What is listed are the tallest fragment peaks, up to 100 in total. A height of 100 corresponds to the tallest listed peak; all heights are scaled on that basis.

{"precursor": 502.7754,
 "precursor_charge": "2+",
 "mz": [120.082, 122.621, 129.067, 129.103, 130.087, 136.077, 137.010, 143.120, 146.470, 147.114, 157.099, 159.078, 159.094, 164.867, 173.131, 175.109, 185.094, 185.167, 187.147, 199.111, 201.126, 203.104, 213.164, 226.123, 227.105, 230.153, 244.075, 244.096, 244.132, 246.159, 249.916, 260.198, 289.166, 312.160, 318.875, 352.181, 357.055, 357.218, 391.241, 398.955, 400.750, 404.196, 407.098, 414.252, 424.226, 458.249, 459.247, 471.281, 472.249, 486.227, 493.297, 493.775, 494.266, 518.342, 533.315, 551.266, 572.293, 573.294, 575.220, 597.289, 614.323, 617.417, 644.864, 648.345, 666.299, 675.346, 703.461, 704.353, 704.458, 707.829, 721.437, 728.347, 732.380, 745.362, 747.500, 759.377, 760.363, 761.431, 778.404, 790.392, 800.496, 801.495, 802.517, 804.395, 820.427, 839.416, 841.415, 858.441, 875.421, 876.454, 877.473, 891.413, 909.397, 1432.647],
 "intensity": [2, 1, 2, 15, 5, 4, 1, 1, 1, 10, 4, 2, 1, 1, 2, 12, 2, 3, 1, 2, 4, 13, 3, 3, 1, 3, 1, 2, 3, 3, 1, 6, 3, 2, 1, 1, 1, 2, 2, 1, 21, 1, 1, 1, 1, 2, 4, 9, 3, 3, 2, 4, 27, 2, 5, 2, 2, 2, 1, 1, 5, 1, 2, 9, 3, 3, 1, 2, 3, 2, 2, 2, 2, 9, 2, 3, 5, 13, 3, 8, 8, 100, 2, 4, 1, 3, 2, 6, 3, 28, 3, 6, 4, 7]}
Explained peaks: 147.114 -> y1+, 260.198 -> y2+, 391.241 -> y3+, 533.315 -> y5+, 648.345 -> y6+, 761.431 -> y7+, 876.454 -> y8+, 244.132 -> b2+, 357.218 -> b3+, 472.249 -> b4+, 614.323 -> b6+, 745.362 -> b7+, 858.441 -> b8+, 129.103 -> y1-H2O+, 130.087 -> y1-NH3+, 226.123 -> b2-H2O+, 227.105 -> b2-NH3+, 597.289 -> b6-NH3+, 728.347 -> b7-NH3+, 841.415 -> b8-NH3+, 493.775 -> precursor-H2O++, 494.266 -> precursor-NH3++
Rank 1: KDIDAAMLK
Match confidence: 99%
PTMs: none
Theoretical neutral mass: 1003.5372 Da
Error: -1.0 ppm
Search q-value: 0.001
Order not shown by the fragments: none

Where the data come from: Sample origin: Diplonema papillatum. Experimental condition: strain: ATCC 50162; material: cells; medium: ocean salt medium with 1% horse serum and 0.04% yeast extract; time: late exponential phase. The digesting enzyme was trypsin. Note that the instrument was LTQ Orbitrap Elite. Multiply charged fragments may be listed at their singly charged m/z, since the data were charge-deconvoluted.